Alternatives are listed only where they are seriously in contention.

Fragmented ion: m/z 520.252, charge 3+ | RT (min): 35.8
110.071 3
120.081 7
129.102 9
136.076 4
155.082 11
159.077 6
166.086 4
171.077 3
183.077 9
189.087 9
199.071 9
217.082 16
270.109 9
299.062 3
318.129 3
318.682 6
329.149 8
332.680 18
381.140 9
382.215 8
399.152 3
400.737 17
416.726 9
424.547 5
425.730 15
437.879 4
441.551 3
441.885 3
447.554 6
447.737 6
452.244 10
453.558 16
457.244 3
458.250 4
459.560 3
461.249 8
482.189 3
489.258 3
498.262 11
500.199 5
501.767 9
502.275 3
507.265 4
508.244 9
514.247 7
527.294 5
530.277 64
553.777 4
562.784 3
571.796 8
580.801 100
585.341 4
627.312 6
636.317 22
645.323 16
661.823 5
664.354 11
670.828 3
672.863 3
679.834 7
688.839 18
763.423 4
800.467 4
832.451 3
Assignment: (-17.03)-QASETGSDSKKKYF
Conf.: high, 99%
Molecular formula: C68H103N17O25
Backbone bonds with an ion: 11 of 13
Organism: Homo sapiens
Precursor neutral mass: 1557.734 Da
Labelled peaks: {"y1": 166.09, "y2": 329.15, "y3": 457.24, "y4": 585.34, "y6": 800.47, "y6^2+": 400.74, "y7^2+": 458.25, "y8^2+": 501.77, "y9^2+": 530.28, "y10^2+": 580.80, "y11^2+": 645.32, "y12^2+": 688.84, "y12^3+": 459.56, "b2": 183.08, "b3": 270.11, "b4": 399.15, "b5": 500.20, "y10-H2O^2+": 571.80, "y11-H2O^2+": 636.32, "y12-H2O^2+": 679.83, "b4-H2O": 381.14, "b5-H2O": 482.19, "a2": 155.08, "precursor-H2O^3+": 514.25, "internal AS": 159.08, "internal SE-CO": 189.09, "internal SE-H2O": 199.07, "internal SE": 217.08, "internal SET": 318.13, "imm. F": 120.08, "imm. Y": 136.08}

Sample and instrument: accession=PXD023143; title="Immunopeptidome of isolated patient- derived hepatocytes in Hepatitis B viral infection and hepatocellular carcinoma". The analysed material came from Homo sapiens. Conditions of this sample: extract: HLA-I bound peptides (immunoprecipitation). Prep note: protease digestion skipped. Peptides were fragmented with HCD and the spectra were recorded on Orbitrap Fusion Lumos.